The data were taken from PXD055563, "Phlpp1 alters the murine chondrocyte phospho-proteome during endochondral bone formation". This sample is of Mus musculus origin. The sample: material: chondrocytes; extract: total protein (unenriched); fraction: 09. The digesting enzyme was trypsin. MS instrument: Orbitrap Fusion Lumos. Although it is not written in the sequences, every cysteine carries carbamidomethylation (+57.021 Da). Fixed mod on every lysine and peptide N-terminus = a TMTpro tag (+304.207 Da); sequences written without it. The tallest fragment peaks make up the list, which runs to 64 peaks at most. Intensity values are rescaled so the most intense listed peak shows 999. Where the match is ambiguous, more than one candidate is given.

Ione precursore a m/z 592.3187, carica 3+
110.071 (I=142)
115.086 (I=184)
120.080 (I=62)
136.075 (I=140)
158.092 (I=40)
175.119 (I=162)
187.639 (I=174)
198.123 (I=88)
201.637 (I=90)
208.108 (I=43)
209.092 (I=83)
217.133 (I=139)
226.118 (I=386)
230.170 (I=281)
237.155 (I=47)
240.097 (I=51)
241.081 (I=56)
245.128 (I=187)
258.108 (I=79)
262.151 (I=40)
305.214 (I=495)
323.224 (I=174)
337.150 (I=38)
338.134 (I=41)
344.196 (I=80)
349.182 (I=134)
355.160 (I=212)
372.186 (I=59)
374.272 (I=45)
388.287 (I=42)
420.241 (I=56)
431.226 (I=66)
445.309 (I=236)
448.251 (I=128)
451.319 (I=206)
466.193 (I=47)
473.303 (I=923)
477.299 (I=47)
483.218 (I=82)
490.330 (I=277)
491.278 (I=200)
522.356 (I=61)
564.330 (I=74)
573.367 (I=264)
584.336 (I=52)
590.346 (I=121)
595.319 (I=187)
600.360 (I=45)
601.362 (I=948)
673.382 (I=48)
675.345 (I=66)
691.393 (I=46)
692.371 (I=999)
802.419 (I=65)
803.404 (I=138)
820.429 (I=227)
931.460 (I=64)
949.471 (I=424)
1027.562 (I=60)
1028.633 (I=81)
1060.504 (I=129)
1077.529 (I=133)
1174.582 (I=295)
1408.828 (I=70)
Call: PAQPQEQPFVSSR
P(correct): 99%
Close rivals: none
Calculated monoisotopic mass: 1773.9334 Da | Precursor error: +0.5 ppm | Bonds covered: 11 of 12 | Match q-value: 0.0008 | Protein match: Protein transport protein Sec23B (Sec23b, Q9D662) | Location: 218-230 | Protein's organism: Mus musculus | Precursor neutral mass: 1773.934 Da
Explained peaks:
immonium F: 120.080
y1-17: 158.092
y1: 175.119
internal QP-28: 198.123
internal PF-28: 217.133
internal QP: 226.118
internal QE-18: 240.097
internal PF: 245.128
internal QE: 258.108
y2: 262.151
whole tag: 305.214
internal PQE-18: 337.150
internal PFV: 344.196
y3: 349.182
internal PQE: 355.160
a1: 374.272
y4-17: 431.226
a2: 445.309
y4: 448.251
b2: 473.303
internal QPQE: 483.218
a3: 573.367
b3-17: 584.336
y5: 595.319
b3: 601.362
y6-17: 675.345
y6: 692.371
y7-18: 802.419
y7-17: 803.404
y7: 820.429
y8-18: 931.460
y8: 949.471
y9-17: 1060.504
y9: 1077.529
y10: 1174.582